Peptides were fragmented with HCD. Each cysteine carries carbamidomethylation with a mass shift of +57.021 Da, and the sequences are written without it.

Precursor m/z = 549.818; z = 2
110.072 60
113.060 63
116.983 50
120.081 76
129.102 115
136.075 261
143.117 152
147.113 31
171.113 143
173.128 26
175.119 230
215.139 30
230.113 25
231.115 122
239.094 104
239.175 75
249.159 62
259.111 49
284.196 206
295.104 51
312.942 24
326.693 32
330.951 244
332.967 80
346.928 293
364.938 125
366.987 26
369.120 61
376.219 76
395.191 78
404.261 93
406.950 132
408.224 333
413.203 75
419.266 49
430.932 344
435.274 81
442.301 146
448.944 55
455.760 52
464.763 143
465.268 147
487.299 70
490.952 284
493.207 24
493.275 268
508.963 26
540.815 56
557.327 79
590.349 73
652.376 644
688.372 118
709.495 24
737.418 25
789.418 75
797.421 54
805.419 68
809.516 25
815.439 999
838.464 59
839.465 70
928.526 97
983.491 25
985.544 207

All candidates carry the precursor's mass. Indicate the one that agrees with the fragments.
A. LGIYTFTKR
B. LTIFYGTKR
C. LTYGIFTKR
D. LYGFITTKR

A, sequence LGIYTFTKR.

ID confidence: 99%
Explained peaks:
* 815.439 = y6
* 652.376 = y5
* 408.224 = y6++
* 493.275 = y8++
* 136.075 = imm Y
* 175.119 = y1
* 985.544 = y8
* 284.196 = b3
* 143.117 = a2
* 465.268 = y7++ isotope
* 464.763 = y7++
* 171.113 = b2
* 928.526 = y7
* 404.261 = y3
* 120.081 = imm F
* 540.815 = parent-H2O++
* 455.760 = y7-H2O++
* 326.693 = y5++